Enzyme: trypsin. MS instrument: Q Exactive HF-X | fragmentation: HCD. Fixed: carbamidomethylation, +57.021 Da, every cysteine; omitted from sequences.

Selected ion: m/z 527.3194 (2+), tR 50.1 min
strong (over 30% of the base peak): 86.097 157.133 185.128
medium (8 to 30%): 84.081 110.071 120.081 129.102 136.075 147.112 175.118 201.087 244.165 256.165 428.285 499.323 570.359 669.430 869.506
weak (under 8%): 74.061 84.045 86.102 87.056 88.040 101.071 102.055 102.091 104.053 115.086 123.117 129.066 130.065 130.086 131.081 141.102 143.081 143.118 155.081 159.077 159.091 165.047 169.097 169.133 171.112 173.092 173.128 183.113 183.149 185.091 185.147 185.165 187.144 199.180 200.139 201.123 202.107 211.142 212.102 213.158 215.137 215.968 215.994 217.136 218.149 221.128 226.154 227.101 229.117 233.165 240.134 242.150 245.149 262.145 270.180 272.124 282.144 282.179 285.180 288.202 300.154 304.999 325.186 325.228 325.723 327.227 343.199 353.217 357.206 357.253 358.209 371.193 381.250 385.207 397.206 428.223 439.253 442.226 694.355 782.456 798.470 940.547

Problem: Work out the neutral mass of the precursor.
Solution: The expression (m/z − 1.00728) × 2 evaluates to 1052.624 Da.

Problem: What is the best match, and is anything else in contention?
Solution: IAAEVAAPLAK
How sure: 0.99

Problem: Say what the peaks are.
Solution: immonium E-H2O at 84.045 | immonium K-NH3 at 84.081 | immonium L/I at 86.097 | immonium E at 102.055 | internal AA-CO at 115.086 | y1-H2O at 129.102 | y1-NH3 at 130.086 | internal AP-CO at 141.102 | internal AA at 143.081 | internal VA-CO at 143.118 | y1 at 147.112 | a2 at 157.133 | internal AP at 169.097 | internal VA at 171.112 | internal AE-CO at 173.092 | internal PL-CO at 183.149 | b2 at 185.128 | y2-H2O at 200.139 | internal AE at 201.087 | y2-NH3 at 201.123 | internal PL at 211.142 | y2 at 218.149 | internal EV at 229.117 | internal AAP at 240.134 | internal VAA at 242.150 | b3 at 256.165 | internal AAE at 272.124 | internal AEV-H2O at 282.144 | internal APL at 282.179 | internal AEV at 300.154 | internal AAPL at 353.217 | internal AAEV at 371.193 | b4 at 385.207 | y4 at 428.285 | y5 at 499.323 | y6 at 570.359 | y7 at 669.430 | y8 at 798.470 | y9 at 869.506 | y10 at 940.547